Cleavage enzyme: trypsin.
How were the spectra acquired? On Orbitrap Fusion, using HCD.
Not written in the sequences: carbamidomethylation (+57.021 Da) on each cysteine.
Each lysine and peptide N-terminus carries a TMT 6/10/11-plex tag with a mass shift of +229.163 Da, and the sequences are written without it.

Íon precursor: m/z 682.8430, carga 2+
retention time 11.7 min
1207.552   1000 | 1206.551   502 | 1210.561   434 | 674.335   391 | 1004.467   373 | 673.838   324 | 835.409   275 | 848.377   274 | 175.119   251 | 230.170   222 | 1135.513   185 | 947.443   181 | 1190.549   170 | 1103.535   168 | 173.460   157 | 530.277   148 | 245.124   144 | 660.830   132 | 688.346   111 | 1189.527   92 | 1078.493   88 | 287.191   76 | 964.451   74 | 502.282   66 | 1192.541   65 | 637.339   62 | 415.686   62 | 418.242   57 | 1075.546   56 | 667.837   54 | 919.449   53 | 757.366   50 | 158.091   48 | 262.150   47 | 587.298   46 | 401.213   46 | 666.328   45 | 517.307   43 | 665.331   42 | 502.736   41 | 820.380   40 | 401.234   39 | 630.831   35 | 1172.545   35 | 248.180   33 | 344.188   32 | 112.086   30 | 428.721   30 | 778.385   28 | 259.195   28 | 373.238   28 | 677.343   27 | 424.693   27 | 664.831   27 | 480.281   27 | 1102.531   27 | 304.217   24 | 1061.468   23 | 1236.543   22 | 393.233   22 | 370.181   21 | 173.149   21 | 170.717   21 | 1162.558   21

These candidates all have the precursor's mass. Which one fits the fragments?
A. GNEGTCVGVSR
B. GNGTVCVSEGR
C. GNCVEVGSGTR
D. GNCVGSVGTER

A, namely GNEGTCVGVSR. Compare the matched b and y ions: 18 for A, 6 for B, 6 for C and 6 for D.

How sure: 99%
Ions assigned:
112.086 → immonium R-NH3
158.091 → y1-NH3
175.119 → y1
230.170 → intact tag
245.124 → y2-NH3
259.195 → a1
262.150 → y2
287.191 → b1
373.238 → a2
401.213 → y4-NH3
401.234 → b2
418.242 → y4
502.282 → a3
517.307 → y5
530.277 → b3
587.298 → b4
673.838 → precursor-H2O^2
674.335 → precursor-NH3^2
677.343 → y6
688.346 → b5
778.385 → y7
820.380 → a6
835.409 → y8
848.377 → b6
919.449 → a7
947.443 → b7
964.451 → y9
1004.467 → b8
1061.468 → y10-NH3
1075.546 → a9
1078.493 → y10
1103.535 → b9